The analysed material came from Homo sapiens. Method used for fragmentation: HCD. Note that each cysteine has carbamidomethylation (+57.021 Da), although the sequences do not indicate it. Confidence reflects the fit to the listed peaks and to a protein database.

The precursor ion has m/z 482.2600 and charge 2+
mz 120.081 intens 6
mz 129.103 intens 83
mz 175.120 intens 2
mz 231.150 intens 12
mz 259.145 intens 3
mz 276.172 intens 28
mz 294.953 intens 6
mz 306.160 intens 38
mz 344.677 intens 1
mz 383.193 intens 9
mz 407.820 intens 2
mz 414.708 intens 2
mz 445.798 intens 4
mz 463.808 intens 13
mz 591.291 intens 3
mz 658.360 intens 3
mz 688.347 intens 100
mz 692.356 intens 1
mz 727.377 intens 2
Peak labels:
| m/z | ion |
|---|---|
| 175.120 | y_1 +R |
| 306.160 | y_2 +M |
| 591.291 | y_5 +GLD |
| 688.347 | y_6 +P |
| 344.677 | y_6^2 |
| 276.172 | b_2 +FK |
| 658.360 | b_6 |
| 259.145 | b_2-NH3 |
| 383.193 | internal PGLD |
| 120.081 | immonium F |
Candidate: FKPGLDMR
Posterior probability: 0.95
Other possibilities: -
Modifications: none
Chemical formula: C43H70N12O11S
Error: +4.8 ppm
Measured neutral mass: 962.505 Da
Residues whose order the peaks leave open: F1-K2, G4-D6